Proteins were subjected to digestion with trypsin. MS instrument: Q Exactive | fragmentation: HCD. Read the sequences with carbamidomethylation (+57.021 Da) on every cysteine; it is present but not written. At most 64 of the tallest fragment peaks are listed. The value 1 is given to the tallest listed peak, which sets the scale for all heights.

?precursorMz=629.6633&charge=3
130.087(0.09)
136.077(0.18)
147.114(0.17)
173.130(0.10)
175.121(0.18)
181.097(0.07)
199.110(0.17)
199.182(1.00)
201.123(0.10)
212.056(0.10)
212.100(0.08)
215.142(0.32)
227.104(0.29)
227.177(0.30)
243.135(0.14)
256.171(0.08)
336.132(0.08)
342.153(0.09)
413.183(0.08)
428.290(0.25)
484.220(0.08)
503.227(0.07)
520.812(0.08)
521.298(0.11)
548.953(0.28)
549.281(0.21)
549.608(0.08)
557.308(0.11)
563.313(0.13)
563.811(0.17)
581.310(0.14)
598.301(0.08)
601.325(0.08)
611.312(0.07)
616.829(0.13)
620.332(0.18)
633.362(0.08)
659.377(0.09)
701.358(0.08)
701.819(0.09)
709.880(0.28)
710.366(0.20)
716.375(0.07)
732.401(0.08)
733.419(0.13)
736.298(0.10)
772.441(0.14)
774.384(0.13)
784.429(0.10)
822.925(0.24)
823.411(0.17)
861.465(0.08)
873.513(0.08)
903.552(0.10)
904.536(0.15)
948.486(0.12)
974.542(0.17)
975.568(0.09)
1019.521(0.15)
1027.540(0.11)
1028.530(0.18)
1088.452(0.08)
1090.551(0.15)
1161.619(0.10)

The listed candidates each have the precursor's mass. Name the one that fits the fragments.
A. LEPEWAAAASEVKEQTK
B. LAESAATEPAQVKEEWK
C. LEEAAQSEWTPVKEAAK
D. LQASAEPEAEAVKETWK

A fits best.

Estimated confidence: 99%
Fragment ions: 130.087 y1-17 | 147.114 y1 | 215.142 a2 | 243.135 b2 | 413.183 internal PEW | 484.220 internal PEWA | 581.310 y11^2+ | 616.829 y12^2+ | 633.362 y5 | 701.358 y13-17^2+ | 709.880 y13^2+ | 774.384 y14^2+ | 822.925 y15^2+ | 861.465 y7 | 948.486 y8 | 1019.521 y9 | 1161.619 y11